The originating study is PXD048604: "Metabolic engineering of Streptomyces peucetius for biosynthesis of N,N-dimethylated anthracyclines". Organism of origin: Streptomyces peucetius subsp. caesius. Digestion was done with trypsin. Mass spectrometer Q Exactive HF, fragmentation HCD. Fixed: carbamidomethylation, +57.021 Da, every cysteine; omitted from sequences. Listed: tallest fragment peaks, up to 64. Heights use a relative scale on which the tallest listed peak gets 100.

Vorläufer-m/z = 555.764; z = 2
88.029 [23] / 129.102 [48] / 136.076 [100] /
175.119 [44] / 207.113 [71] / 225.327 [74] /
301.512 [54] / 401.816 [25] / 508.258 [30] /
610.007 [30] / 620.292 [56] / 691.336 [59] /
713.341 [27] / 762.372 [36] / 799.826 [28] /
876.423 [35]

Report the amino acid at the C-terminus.
R = arginine.

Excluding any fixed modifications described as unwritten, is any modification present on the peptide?
Nope.

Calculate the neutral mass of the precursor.
It comes to 1109.513 Da, via (m/z − 1.00728) × 2.

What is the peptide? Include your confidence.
{"AYNAATESQR": 0.99}

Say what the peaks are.
136.076 = immonium Y | 175.119 = y1 | 207.113 = a2 | 691.336 = y6 | 762.372 = y7 | 876.423 = y8